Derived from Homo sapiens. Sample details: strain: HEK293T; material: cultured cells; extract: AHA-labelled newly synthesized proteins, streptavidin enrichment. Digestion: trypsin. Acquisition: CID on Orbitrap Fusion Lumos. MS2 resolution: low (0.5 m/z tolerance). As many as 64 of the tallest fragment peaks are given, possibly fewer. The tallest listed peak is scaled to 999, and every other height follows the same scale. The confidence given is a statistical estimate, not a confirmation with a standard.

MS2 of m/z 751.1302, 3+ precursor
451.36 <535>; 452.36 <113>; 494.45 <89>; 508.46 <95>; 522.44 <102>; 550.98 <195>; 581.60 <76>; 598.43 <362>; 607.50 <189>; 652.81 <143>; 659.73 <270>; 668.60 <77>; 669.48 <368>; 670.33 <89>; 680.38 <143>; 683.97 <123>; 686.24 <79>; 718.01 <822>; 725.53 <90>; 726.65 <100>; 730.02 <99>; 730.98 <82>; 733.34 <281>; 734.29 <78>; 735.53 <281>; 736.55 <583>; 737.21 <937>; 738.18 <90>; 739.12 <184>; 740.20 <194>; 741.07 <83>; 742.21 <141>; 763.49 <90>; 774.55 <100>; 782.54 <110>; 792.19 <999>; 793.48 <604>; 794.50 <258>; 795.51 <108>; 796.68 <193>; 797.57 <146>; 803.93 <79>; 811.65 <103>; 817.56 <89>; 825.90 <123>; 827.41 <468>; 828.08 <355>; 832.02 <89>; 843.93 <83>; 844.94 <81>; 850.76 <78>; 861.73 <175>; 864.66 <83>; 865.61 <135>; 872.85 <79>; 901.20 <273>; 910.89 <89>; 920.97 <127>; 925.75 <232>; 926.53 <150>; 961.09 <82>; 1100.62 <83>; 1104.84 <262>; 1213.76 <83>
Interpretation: (+304.21)-AQLQELLLQQIAFK(+304.21) (0.90)
Monoisotopic mass: 2250.3597 Da
Precursor error: +4.0 ppm
Explained intensity: 32%
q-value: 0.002
Protein: Transcription factor Dp-2 (TFDP2, Q14188)
Organism: Homo sapiens
Order not fixed by the main ion series: A1-L7
Identified fragments:
451.36 → y1
598.43 → y2
669.48 → y3
782.54 → y4
1100.62 → b7
550.98 → b7^2
1213.76 → b8
607.50 → b8^2
735.53 → b10^2
792.19 → b11^2
827.41 → b12^2
901.20 → b13^2
726.65 → b10-H2O^2
452.36 → y1 isotope
670.33 → y3 isotope